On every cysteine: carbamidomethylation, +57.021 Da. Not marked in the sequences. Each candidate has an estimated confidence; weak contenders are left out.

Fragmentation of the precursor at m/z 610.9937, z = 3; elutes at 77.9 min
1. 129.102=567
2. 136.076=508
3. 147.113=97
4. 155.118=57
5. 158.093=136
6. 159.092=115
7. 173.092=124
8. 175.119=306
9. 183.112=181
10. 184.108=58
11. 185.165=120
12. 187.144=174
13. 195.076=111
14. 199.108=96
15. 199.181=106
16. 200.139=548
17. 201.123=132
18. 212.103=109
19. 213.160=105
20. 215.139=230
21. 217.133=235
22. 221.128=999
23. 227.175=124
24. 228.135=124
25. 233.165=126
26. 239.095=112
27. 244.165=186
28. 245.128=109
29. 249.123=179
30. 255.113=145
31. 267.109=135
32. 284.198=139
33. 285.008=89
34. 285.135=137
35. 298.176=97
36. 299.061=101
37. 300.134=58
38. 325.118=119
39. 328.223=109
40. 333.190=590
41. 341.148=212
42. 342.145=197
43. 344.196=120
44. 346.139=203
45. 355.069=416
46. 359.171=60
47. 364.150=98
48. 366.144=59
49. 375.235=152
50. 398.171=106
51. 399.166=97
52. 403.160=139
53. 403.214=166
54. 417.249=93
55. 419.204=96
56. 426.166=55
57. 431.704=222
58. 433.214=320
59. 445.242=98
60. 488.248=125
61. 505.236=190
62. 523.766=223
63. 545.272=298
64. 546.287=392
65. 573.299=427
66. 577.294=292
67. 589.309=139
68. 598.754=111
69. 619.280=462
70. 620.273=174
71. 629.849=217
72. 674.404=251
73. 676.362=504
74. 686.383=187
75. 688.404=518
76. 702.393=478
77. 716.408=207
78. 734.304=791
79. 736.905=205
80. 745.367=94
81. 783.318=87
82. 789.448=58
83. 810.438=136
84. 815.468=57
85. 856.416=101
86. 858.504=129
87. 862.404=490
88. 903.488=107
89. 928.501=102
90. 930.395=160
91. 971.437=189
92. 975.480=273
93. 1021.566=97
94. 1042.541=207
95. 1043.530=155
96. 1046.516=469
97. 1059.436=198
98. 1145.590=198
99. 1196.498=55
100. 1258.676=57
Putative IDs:
  NPFTLLVALKDSENGGR [0.99]
Elemental formula: C80H131N23O26
Monoisotopic mass: 1829.9636 Da
Backbone bonds with an ion: 10 of 16
Species: Dreissena polymorpha
Precursor neutral mass: 1829.959 Da
Residues whose order the peaks leave open: N1-P2, T4-L5, S12-G16
Marked peaks: 175.119 [y1], 619.280 [y6], 734.304 [y7], 862.404 [y8], 431.704 [y8(2+)], 975.480 [y9], 488.248 [y9(2+)], 1046.516 [y10], 523.766 [y10(2+)], 1145.590 [y11], 1258.676 [y12], 629.849 [y12(2+)], 736.905 [y14(2+)], 810.438 [y15(2+)], 212.103 [b2], 359.171 [b3], 573.299 [b5], 686.383 [b6], 158.093 [y1-NH3], 195.076 [b2-NH3], 342.145 [b3-NH3], 184.108 [a2], 284.198 [int. LVA], 328.223 [int. TLL]
Further peaks fit a co-eluting peptide: NLFLFHEFYDGDTGR, 3+, precursor 610.95. Ions: 228.135 [b2], 333.190 [y3], 505.236 [y5], 930.395 [y8], 1059.436 [y9], 1196.498 [y10]

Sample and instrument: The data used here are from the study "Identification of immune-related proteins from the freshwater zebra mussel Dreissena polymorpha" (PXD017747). The sample material stems from Dreissena polymorpha. Proteins were cut into peptides with trypsin. Acquisition instrument: Q Exactive HF.